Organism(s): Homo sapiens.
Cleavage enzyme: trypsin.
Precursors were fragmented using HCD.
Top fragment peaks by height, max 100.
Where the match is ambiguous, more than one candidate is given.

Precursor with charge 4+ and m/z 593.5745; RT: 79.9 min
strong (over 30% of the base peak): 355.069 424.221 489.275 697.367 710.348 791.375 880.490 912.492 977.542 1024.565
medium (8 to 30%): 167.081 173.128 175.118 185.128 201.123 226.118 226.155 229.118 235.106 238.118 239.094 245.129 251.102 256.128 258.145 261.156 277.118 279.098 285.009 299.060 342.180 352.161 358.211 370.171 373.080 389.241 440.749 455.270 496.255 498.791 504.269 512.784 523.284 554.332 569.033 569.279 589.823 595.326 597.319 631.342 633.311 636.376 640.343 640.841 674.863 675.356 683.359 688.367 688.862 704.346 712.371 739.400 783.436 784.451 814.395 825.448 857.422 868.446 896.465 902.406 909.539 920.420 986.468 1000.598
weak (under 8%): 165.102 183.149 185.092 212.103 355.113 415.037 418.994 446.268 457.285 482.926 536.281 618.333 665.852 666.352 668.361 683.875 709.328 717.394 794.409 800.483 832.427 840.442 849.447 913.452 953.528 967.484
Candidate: KPEELKDLAPGTNPPFLVYNK with an M+1 precursor 0.90
Modifications: none
Elemental formula: C110H172N26O32
Calculated mass: 2369.2631 Da
Matched intensity: 44%
Bonds covered: 14 of 20
Protein match: Chloride intracellular channel protein 2 (CLIC2, O15247)
Protein's organism: Homo sapiens
Peak annotations: {"226.118": "APG internal", "226.155": "b2", "238.118": "PGT-18 internal", "256.128": "PGT internal", "261.156": "y2", "342.180": "PPF internal", "358.211": "PFL internal", "370.171": "PGTN internal", "424.221": "y3", "440.749": "y7^2+", "489.275": "y8^2+", "504.269": "b9-17^2+", "512.784": "b9^2+", "523.284": "y4", "554.332": "PPFLV internal", "589.823": "b11^2+", "597.319": "b5", "631.342": "b12-18^2+", "636.376": "y5", "640.343": "b12^2+", "640.841": "b12^2+ iso1", "688.367": "b13-18^2+", "688.862": "b13-17^2+", "697.367": "b13^2+", "717.394": "PPFLVY internal", "783.436": "y6", "840.442": "b7", "880.490": "y7", "953.528": "b8", "977.542": "y8", "1024.565": "b9"}
Likely co-fragmented peptide: KFGYVDFESAEDLEK, charge 3, m/z 592.95; its peaks: y3 389.241, b4 496.255, b5 595.326, y5 633.311, y6 704.346, b6 710.348, y7 791.375, b7 857.422, y8 920.420